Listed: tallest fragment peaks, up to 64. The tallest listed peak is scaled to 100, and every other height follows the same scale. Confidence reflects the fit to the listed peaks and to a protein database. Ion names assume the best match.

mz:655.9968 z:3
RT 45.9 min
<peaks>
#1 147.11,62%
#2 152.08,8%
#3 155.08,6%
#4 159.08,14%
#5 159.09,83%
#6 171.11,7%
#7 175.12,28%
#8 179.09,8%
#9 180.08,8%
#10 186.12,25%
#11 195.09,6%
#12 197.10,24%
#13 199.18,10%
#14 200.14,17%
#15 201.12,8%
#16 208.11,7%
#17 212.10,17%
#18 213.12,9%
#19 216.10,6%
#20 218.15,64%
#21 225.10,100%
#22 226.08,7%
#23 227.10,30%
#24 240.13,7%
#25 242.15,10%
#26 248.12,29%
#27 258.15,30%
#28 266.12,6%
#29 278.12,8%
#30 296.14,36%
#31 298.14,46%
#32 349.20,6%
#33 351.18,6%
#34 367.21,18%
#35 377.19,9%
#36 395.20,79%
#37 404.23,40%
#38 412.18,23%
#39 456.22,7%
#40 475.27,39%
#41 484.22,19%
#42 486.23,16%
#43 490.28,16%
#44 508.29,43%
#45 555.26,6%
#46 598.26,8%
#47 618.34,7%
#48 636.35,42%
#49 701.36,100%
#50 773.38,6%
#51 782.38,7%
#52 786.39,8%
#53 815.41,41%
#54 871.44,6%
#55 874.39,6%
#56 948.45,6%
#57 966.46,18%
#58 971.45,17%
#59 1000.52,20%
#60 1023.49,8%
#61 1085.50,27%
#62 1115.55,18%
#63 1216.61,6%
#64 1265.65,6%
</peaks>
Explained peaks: 147.11 (y1), 218.15 (y2), 404.23 (y3), 475.27 (y4), 701.36 (y6), 351.18 (y6++), 815.41 (y7), 1000.52 (y9), 1115.55 (y10), 1216.61 (y11), 786.39 (y14++), 871.44 (y16++), 225.10 (b2), 296.14 (b3), 395.20 (b4), 508.29 (b5), 636.35 (b6), 966.46 (b9), 1023.49 (b10), 200.14 (y2-H2O), 201.12 (y2-NH3), 278.12 (b3-H2O), 377.19 (b4-H2O), 490.28 (b5-H2O), 618.34 (b6-H2O), 948.45 (b9-H2O), 197.10 (a2), 367.21 (a4), 159.08 (int SA), 171.11 (int AV), 186.12 (int GK), 212.10 (int NP), 216.10 (int NT), 227.10 (int PE), 240.13 (int SAV-H2O), 242.15 (int LQ), 258.15 (int SAV), 298.14 (int PEA), 412.18 (int NPEA), 484.22 (int PEAW), 555.26 (int PEAWA), 159.09 (Imm-W)
Proposed sequence: HSAVLQNTDGKNPEAWAK
Confidence: very strong, 99%
Other contenders: none found
Modifications: none | Elemental formula: C85H132N26O28 | Monoisotopic mass: 1964.9704 Da | Precursor error: -0.9 ppm | Explained intensity: 83% | Bonds covered: 15 of 17 | Organism: Equus caballus | Neutral mass: 1964.969 Da | Stretches of unproven order: H1-S2, P13-E14

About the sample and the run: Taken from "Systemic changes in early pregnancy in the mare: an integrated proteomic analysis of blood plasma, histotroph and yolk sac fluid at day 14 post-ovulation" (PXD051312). The sample was prepared from Equus caballus. The protease used was trypsin. The fragmentation method was HCD.